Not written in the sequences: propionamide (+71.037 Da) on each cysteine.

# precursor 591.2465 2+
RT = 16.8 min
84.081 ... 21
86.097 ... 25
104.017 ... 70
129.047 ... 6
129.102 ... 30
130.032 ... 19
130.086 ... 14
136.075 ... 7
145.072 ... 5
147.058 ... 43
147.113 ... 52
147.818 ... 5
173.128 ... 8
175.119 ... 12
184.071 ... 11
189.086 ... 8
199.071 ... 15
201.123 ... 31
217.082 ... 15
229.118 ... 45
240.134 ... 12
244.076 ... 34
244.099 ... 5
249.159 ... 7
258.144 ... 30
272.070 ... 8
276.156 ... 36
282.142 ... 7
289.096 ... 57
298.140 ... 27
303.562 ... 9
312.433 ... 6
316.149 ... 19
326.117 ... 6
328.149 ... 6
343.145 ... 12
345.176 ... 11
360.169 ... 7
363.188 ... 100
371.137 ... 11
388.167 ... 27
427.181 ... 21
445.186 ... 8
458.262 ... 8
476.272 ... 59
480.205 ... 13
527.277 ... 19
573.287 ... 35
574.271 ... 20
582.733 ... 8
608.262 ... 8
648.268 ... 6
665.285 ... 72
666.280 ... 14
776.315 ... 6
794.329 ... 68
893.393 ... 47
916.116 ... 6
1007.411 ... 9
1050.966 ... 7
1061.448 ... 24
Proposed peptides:
#1 CNVEGQCMR (secure, 99%)
Mods: only the fixed ones
Chemical formula: C44H76N16O16S3
Error: -0.2 ppm
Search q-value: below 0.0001
Species: Bos taurus
Assigned peaks: 147.058 -> a1, 175.119 -> y1, 272.070 -> b2-NH3, 289.096 -> b2, 360.169 -> a3, 371.137 -> b3-NH3, 388.167 -> b3, 480.205 -> y3, 582.733 -> parent-NH3 2+, 608.262 -> y4, 665.285 -> y5, 776.315 -> y6-H2O, 794.329 -> y6, 893.393 -> y7

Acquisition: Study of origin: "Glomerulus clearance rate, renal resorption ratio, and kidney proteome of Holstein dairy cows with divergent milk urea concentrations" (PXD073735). The sample is from Bos taurus. Experimental condition: strain: German Holstein; material: kidney cortex and medulla; medium: total mixed ration, 15% crude protein. Proteins were digested with trypsin. Which instrument? Q Exactive HF.